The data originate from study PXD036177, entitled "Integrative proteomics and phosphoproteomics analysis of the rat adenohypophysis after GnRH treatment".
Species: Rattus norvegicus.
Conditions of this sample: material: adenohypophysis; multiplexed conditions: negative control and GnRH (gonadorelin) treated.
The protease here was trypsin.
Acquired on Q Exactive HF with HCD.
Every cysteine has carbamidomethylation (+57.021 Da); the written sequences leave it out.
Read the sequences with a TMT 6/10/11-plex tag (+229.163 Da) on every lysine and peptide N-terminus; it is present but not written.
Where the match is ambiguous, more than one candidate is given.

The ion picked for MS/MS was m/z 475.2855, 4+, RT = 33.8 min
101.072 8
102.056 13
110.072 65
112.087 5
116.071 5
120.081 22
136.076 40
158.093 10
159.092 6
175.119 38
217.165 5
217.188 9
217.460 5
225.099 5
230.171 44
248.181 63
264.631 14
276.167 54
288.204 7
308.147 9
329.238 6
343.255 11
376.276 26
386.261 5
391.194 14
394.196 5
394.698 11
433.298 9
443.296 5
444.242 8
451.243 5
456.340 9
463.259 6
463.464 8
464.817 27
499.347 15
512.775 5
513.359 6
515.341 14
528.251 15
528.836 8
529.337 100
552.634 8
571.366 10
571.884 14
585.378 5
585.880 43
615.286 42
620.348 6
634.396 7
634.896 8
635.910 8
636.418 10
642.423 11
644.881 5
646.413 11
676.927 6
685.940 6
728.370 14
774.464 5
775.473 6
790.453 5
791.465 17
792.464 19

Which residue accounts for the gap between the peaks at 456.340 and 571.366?
The step is 115.026; aspartate (D) has residue mass 115.027 and matches it.

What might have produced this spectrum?
LIDKEIISHDTR
Certainty: high, 99%

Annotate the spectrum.
imm(E) = 102.056; imm(H) = 110.072; imm(R-NH3) = 112.087; y1-NH3 = 158.093; y1 = 175.119; internal-SH = 225.099; intact tag = 230.171; y4 2+ = 264.631; y2 = 276.167; y5 2+ = 308.147; b1 = 343.255; y3 = 391.194; b2 = 456.340; b4 2+ = 464.817; y4 = 528.251; b5 2+ = 529.337; b3 = 571.366; b6 2+ = 585.880; y5 = 615.286; b7 2+ = 642.423; b8-H2O 2+ = 676.927; b8 2+ = 685.940; y6 = 728.370

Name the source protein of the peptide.
NADH-cytochrome b5 reductase 3 (Cyb5r3, P20070), residues 47 to 58.